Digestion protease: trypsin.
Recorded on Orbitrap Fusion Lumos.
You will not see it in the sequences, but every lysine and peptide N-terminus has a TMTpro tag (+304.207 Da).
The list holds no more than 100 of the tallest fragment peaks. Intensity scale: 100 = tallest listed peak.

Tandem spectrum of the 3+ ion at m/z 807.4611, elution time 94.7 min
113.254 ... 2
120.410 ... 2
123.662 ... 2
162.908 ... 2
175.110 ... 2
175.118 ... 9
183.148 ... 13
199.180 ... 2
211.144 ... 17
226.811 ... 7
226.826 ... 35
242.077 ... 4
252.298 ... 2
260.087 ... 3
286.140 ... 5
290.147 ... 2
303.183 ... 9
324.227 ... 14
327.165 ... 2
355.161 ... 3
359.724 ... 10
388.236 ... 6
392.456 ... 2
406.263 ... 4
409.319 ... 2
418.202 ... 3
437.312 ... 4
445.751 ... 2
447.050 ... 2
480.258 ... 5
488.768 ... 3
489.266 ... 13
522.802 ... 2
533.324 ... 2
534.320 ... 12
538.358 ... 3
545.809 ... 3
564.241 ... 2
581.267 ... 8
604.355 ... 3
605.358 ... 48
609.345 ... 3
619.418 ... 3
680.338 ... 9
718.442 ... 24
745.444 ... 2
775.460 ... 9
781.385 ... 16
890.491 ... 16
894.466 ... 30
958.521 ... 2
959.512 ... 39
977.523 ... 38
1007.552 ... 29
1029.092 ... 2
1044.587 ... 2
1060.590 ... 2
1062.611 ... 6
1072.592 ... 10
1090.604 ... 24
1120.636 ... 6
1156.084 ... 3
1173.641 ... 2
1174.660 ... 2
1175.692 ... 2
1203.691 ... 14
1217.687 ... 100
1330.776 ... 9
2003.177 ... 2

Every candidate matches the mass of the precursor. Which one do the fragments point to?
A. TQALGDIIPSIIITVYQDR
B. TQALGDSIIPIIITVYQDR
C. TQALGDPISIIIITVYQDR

Best fit: B
b and y ions matched in the spectrum: 16 for A, 22 for B and 16 for C.

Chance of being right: 99%
Assigned peaks:
- y1, 175.118
- y2, 290.147
- y3, 418.202
- y4, 581.267
- y5, 680.338
- y6, 781.385
- y7, 894.466
- y8, 1007.552
- y9, 1120.636
- y10, 1217.687
- y10++, 609.345
- y11, 1330.776
- b1, 406.263
- b2, 534.320
- b3, 605.358
- b4, 718.442
- b5, 775.460
- b6, 890.491
- b7, 977.523
- b8, 1090.604
- b9, 1203.691
- b16, 2003.177
- y4-NH3, 564.241
- b7-H2O, 959.512
- b8-H2O, 1072.592
- a8, 1062.611
- a9, 1175.692
- IP-CO internal, 183.148
- IP internal, 211.144
- GDS-H2O internal, 242.077
- GDS internal, 260.087
- LGD internal, 286.140
- IIP internal, 324.227
- IIPI internal, 437.312
- PIIIT internal, 538.358